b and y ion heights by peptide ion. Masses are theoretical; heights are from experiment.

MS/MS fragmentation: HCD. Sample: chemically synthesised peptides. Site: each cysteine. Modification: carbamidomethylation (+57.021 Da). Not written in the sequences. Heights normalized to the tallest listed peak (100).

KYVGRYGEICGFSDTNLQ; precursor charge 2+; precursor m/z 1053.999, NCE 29
147.076 37 y1
260.160 35 y2
292.166 8 b2
374.203 12 y3
391.234 14 b3
475.251 9 y4
604.357 10 b5
677.310 6 y6
715.848 11 b12^2+
759.364 8 b13^2+
767.420 5 b6
816.877 35 b14^2+
867.401 22 b15^2+
881.400 6 y8
924.423 100 b16^2+
953.484 27 b8
980.965 94 b17^2+
989.952 9 y17^2+
1041.431 7 y9
1066.568 30 b9
1226.599 6 b10
1283.620 6 b11
1430.688 13 b12
1632.748 4 b14

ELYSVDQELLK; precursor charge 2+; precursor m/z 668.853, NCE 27
147.113 16 y1
243.134 63 b2
260.197 13 y2
373.281 9 y3
406.197 8 b3
422.742 2 y7^2+
466.258 3 y8^2+
493.229 4 b4
502.324 8 y4
547.790 29 y9^2+
592.298 1 b5
604.332 2 y10^2+
630.382 17 y5
707.325 1 b6
745.409 95 y6
835.383 2 b7
844.477 51 y7
931.509 100 y8
964.426 1 b8
1094.573 65 y9
1207.657 1 y10

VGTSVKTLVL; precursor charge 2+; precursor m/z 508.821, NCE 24
132.102 77 y1
157.097 12 b2
231.170 32 y2
258.145 12 b3
345.177 5 b4
393.740 11 b8^2+
430.776 11 y8^2+
443.274 15 b9^2+
444.245 9 b5
572.340 3 b6
573.397 16 y5
672.465 14 y6
673.388 3 b7
759.497 22 y7
786.472 91 b8
860.545 17 y8
885.540 100 b9
917.567 29 y9

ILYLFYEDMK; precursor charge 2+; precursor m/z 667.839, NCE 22
147.113 3 y1
227.175 69 b2
278.153 7 y2
390.239 37 b3
393.180 3 y3
503.323 12 b4
522.223 5 y4
554.755 17 y8^2+
611.297 3 y9^2+
650.391 6 b5
685.286 22 y5
813.455 2 b6
832.355 55 y6
942.497 1 b7
945.439 38 y7
1057.524 2 b8
1108.502 100 y8
1221.586 10 y9

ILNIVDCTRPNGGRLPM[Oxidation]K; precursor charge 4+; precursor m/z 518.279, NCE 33
147.113 14 y1
227.175 27 b2
294.148 2 y2
341.218 16 b3
468.240 2 y12^3+
493.266 4 y9^2+
506.582 8 y13^3+
539.605 15 y14^3+
543.292 2 b9^2+
571.317 7 y10^2+
577.299 7 y15^3+
615.314 3 y16^3+
621.840 7 y11^2+
701.856 29 y12^2+
759.369 83 y13^2+
808.903 100 y14^2+
865.445 11 y15^2+
922.467 5 y16^2+

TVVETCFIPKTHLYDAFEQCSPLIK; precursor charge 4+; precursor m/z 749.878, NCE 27
147.113 22 y1
201.123 100 b2
260.197 11 y2
359.202 13 y6^2+
423.231 10 y7^2+
470.334 17 y4
557.366 21 y5
654.319 9 y11^2+
707.363 11 b12^2+
717.396 46 y6
845.437 34 b14^2+
845.455 34 y7
856.759 14 y21^3+
932.796 55 y23^3+
938.469 13 b16^2+
974.498 29 y8
975.493 22 y16^2+
1012.003 28 b17^2+
1024.020 45 y17^2+
1076.525 13 b18^2+
1080.562 13 y18^2+
1121.566 12 y9
1470.693 11 y12

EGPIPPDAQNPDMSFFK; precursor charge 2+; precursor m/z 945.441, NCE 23
147.113 1 y1
284.124 3 b3
294.181 1 y2
397.208 9 b4
441.250 1 y3
494.261 3 b5
528.282 1 y4
659.322 1 y5
698.814 1 y12^2+
706.341 1 b7
747.340 100 y13^2+
777.378 1 b8
852.409 3 y15^2+
871.402 3 y7
880.919 1 y16^2+
905.436 1 b9
985.445 2 y8
1019.479 1 b10
1113.503 1 y9
1184.541 2 y10
1231.559 1 b12
1299.567 1 y11
1396.620 4 y12
1493.673 24 y13

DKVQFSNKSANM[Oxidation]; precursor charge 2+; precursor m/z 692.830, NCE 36
166.053 55 y1
244.129 100 b2
280.096 36 y2
343.198 86 b3
351.133 6 y3
438.165 7 y4
471.256 14 b4
553.285 9 b10^2+
566.260 19 y5
571.269 5 y10^2+
610.307 7 b11^2+
618.325 14 b5
635.316 18 y11^2+
680.303 15 y6
705.357 5 b6
767.335 40 y7
819.400 6 b7
914.404 35 y8
947.495 8 b8
1034.526 4 b9
1042.462 18 y9
1105.564 8 b10
1141.531 12 y10
1219.607 5 b11

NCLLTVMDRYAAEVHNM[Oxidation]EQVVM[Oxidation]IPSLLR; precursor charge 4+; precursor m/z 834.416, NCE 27
175.119 10 y1
275.081 60 b2
288.203 4 y2
293.190 16 y5^2+
349.732 3 y6^2+
388.165 40 b3
472.784 8 y8^2+
488.319 5 y4
501.249 9 b4
585.372 100 y5
602.297 3 b5
698.456 16 y6
721.992 3 b18^3+
764.678 12 b19^3+
796.744 3 y20^3+
845.491 37 y7
849.937 3 y14^2+
878.766 4 y22^3+
879.736 5 b22^3+
899.471 5 y15^2+
911.789 7 y23^3+
944.560 16 y8
945.471 28 y24^3+
983.166 37 y25^3+
999.511 12 y17^2+
1020.861 41 y26^3+
1043.628 5 y9
1082.485 5 b18^2+
1146.514 18 b19^2+
1196.048 19 b20^2+
1245.582 7 b21^2+
1319.100 6 b22^2+

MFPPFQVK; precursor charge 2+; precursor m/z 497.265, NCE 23
147.113 1 y1
246.181 1 y2
279.116 18 b2
309.684 1 y5^2+
358.211 100 y6^2+
376.169 1 b3
431.745 2 y7^2+
521.308 1 y4
618.361 6 y5
715.414 57 y6
862.482 2 y7